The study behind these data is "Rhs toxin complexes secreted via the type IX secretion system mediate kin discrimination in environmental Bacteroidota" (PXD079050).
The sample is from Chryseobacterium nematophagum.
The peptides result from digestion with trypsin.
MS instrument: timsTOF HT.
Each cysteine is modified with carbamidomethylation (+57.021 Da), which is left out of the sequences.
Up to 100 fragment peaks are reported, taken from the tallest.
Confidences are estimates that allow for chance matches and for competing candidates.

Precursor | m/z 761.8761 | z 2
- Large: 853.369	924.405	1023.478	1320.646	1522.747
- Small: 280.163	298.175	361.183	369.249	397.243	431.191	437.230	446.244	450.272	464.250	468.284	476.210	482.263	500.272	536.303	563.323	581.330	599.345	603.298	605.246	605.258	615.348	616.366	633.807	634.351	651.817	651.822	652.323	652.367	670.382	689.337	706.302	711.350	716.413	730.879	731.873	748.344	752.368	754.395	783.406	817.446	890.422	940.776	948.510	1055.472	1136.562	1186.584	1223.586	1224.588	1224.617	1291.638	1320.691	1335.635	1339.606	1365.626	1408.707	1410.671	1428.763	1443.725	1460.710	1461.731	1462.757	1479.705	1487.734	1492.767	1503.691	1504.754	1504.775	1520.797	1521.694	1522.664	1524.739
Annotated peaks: 361.183 is y3 | 476.210 is y4 | 605.258 is y5 | 706.302 is y6 | 853.369 is y7 | 924.405 is y8 | 1023.478 is y9 | 1136.562 is y10 | 1223.586 is y11 | 1320.646 is y12 | 711.350 is y13(2+) | 500.272 is b5 | 599.345 is b6 | 670.382 is b7 | 817.446 is b8 | 603.298 is y11-H2O(2+) | 651.822 is y12-H2O(2+) | 482.263 is b5-H2O | 581.330 is b6-H2O | 652.367 is b7-H2O | 1522.747 is p | 298.175 is int(PSI) | 397.243 is int(PSIV) | 468.284 is int(PSIVA) | 615.348 is int(PSIVAF) | 652.323 is y12-H2O(2+) isotope | 1224.588 is y11 isotope
Leading candidate: TTPSIVAFTEDGER
Match probability: 99%
Modifications: none
Theoretical neutral mass: 1521.7311 Da
Mass error: +4.3 ppm
Intensity explained: 72%
Bonds covered: 11 of 13
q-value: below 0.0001
Protein: Chaperone protein DnaK (dnaK, A0A3M7LBM4)
Location: 35-48
Residues the ladder does not order: G12-R14